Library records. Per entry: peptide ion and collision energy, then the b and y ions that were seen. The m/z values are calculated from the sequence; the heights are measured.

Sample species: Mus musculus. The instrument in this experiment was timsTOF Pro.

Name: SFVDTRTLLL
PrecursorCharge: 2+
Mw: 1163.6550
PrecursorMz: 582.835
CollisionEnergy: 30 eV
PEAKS
334.176 : 37 [b3]
449.203 : 29 [b4]
459.318 : 25 [y4]
550.251 : 31 [b5]
615.419 : 20 [y5]
706.352 : 7 [b6]
716.466 : 100 [y6]
807.400 : 26 [b7]
831.493 : 91 [y7]
920.484 : 54 [b8]
930.562 : 58 [y8]
1033.568 : 36 [b9]
END

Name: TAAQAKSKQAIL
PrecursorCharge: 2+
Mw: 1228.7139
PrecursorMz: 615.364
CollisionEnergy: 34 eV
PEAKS
372.188 : 22 [b4]
443.225 : 20 [b5]
444.282 : 100 [y4]
571.320 : 48 [b6]
572.377 : 76 [y5]
658.352 : 28 [b7]
659.409 : 18 [y6]
786.447 : 19 [b8]
787.504 : 67 [y7]
858.541 : 16 [y8]
914.505 : 46 [b9]
985.543 : 67 [b10]
1057.636 : 44 [y10]
END

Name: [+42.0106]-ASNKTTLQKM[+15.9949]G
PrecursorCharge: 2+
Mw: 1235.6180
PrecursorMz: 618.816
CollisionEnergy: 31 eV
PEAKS
351.170 : 100 [y3]
479.228 : 66 [y4]
544.273 : 34 [b5]
592.312 : 99 [y5]
645.320 : 89 [b6]
693.360 : 64 [y6]
758.404 : 26 [b7]
794.408 : 84 [y7]
886.463 : 89 [b8]
922.503 : 16 [y8]
1014.558 : 96 [b9]
1036.546 : 58 [y9]
END

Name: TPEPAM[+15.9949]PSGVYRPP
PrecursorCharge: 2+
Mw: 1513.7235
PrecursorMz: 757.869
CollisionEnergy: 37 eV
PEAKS
328.150 : 14 [b3]
425.203 : 65 [b4]
496.240 : 73 [b5]
631.356 : 100 [y5]
643.276 : 41 [b6]
688.378 : 75 [y6]
775.410 : 57 [y7]
827.360 : 54 [b8]
872.462 : 92 [y8]
1019.498 : 68 [y9]
END

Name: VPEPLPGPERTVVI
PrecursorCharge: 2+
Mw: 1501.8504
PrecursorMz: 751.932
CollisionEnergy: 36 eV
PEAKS
326.171 : 52 [b3]
536.308 : 52 [b5]
587.388 : 25 [y5]
813.483 : 59 [y7]
870.504 : 100 [y8]
916.477 : 11 [b9]
967.557 : 45 [y9]
1080.641 : 42 [y10]
END

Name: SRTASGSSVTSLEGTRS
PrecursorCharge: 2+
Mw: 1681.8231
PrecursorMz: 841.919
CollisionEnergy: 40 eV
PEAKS
420.220 : 74 [y4]
560.279 : 32 [b6]
647.311 : 14 [b7]
662.347 : 38 [y6]
734.343 : 37 [b8]
749.379 : 28 [y7]
833.411 : 59 [b9]
850.427 : 32 [y8]
934.459 : 28 [b10]
1021.491 : 100 [b11]
END

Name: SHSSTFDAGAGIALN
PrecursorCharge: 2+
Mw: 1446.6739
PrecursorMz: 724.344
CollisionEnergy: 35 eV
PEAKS
430.266 : 100 [y4]
500.210 : 38 [b5]
558.325 : 12 [y6]
615.346 : 38 [y7]
762.305 : 49 [b7]
801.410 : 55 [y9]
833.342 : 68 [b8]
890.364 : 39 [b9]
961.401 : 54 [b10]
1018.422 : 46 [b11]
END

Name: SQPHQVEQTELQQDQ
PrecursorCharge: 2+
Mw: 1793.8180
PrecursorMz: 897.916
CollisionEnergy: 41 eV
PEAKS
390.162 : 45 [y3]
450.210 : 44 [b4]
518.221 : 50 [y4]
578.268 : 44 [b5]
631.305 : 100 [y5]
677.337 : 45 [b6]
760.347 : 18 [y6]
806.379 : 53 [b7]
861.395 : 39 [y7]
934.438 : 26 [b8]
989.453 : 24 [y8]
1035.485 : 35 [b9]
END